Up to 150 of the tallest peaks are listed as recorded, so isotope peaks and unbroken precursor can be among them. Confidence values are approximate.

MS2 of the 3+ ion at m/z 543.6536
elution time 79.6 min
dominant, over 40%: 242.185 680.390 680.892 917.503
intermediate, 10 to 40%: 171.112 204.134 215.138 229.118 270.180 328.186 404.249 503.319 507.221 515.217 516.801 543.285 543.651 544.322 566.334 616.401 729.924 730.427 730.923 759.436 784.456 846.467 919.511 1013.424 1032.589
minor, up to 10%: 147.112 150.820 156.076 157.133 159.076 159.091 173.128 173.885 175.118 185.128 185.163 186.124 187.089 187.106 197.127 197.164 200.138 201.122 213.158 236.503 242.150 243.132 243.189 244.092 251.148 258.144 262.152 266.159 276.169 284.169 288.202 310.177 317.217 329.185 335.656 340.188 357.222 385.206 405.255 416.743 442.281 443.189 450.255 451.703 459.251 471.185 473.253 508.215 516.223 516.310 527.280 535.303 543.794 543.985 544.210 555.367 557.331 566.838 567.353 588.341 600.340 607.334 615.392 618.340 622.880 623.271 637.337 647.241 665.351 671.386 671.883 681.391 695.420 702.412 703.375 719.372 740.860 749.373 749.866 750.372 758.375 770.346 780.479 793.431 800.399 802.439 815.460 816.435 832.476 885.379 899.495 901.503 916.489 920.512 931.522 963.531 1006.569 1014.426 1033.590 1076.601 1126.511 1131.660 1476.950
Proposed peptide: [Carbamidomethyl]-IVDIVLSHQGIIHK
Probability: 0.85
Could also be: other (prob. 0.15)
Modifications: carbamidomethylation on the N-terminus; Precursor mass error: -1.2 ppm; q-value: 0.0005; Observed mass: 1627.939 Da
Assignments: 680.390 = y12++; 242.185 = a2; 680.892 = y12++ M+1; 729.924 = y13++; 730.427 = y13++ M+1; 566.334 = y10++; 171.112 = b1; 919.511 = y8; 543.651 = precursor+++; 328.186 = internal VDI; 516.801 = y9++; 1032.589 = y9; 730.923 = y13++ M+2; 270.180 = b2; 681.391 = y12++ M+2; 543.985 = precursor+++ M+1; 622.880 = y11++; 901.503 = y8-H2O; 147.112 = y1; 284.169 = y2; 671.883 = y12-NH3++; 385.206 = b3; 671.386 = y12-H2O++; 566.838 = y10++ M+1; 920.512 = y8 M+1; 832.476 = y7; 243.189 = a2 M+1; 695.420 = y6; 567.353 = y5; 815.460 = y7-NH3; 1033.590 = y9 M+1; 266.159 = y2-H2O; 416.743 = y7++; 1131.660 = y10; 557.331 = y10-H2O++

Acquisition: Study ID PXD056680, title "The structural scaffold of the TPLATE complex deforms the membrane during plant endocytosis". The biological source of the sample is Arabidopsis thaliana. The digesting enzyme was trypsin.